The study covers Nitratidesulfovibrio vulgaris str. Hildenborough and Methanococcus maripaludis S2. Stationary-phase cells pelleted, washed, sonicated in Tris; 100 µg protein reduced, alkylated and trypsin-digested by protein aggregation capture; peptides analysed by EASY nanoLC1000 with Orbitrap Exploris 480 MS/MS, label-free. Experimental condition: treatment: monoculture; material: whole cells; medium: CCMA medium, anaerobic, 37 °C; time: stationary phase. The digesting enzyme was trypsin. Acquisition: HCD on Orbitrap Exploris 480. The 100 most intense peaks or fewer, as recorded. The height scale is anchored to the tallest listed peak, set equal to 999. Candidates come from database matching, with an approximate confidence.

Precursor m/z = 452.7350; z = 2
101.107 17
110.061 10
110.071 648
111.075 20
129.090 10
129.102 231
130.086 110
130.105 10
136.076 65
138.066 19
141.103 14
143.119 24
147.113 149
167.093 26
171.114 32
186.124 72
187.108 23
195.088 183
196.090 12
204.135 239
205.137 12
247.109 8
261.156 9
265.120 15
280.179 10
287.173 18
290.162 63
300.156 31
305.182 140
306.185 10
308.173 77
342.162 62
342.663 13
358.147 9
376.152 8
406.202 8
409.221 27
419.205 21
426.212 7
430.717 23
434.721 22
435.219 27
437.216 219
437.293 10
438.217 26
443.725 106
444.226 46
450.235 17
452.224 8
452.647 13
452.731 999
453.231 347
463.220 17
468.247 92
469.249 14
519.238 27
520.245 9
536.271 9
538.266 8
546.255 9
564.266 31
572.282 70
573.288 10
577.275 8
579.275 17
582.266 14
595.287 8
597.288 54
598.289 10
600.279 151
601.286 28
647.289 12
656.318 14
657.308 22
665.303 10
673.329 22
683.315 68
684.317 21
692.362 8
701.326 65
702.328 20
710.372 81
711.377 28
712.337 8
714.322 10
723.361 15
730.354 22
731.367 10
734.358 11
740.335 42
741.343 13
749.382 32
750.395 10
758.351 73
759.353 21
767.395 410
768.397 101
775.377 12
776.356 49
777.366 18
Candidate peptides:
- HGLEYTGK - 90%
Formula: C40H61N11O13
Error: +11.5 ppm
Matched intensity: 92%
Backbone bonds with an ion: 7 of 7
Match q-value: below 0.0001
Organism: Methanococcus maripaludis
Order not shown by the fragments: none
Peaks accounted for: 101.107 [imm. K], 110.071 [imm. H], 111.075 [imm. H isotope], 129.102 [y1-H2O], 130.086 [y1-NH3], 130.105 [y1-H2O isotope], 136.076 [imm. Y], 143.119 [internal GL-CO], 147.113 [y1], 167.093 [a2], 171.114 [internal GL], 186.124 [y2-H2O], 187.108 [y2-NH3], 195.088 [b2], 196.090 [b2 isotope], 204.135 [y2], 205.137 [y2 isotope], 247.109 [internal YT-H2O], 265.120 [internal YT], 280.179 [a3], 287.173 [y3-H2O], 290.162 [b3-H2O], 300.156 [internal GLE], 305.182 [y3], 306.185 [y3 isotope], 308.173 [b3], 342.162 [b6-H2O++], 342.663 [b6-H2O++ isotope], 409.221 [a4], 419.205 [b4-H2O], 437.216 [b4], 438.217 [b4 isotope], 443.725 [parent-H2O++], 444.226 [parent-H2O++ isotope], 450.235 [y4-H2O], 452.731 [parent++], 453.231 [parent++ isotope], 463.220 [internal GLEY], 468.247 [y4], 469.249 [y4 isotope], 572.282 [a5], 573.288 [a5 isotope], 579.275 [y5-H2O], 582.266 [b5-H2O], 597.288 [y5], 598.289 [y5 isotope], 600.279 [b5], 601.286 [b5 isotope], 673.329 [a6], 683.315 [b6-H2O], 684.317 [b6-H2O isotope], 692.362 [y6-H2O], 701.326 [b6], 702.328 [b6 isotope], 710.372 [y6], 711.377 [y6 isotope], 730.354 [a7], 740.335 [b7-H2O], 741.343 [b7-H2O isotope], 749.382 [y7-H2O], 758.351 [b7], 759.353 [b7 isotope], 767.395 [y7], 768.397 [y7 isotope]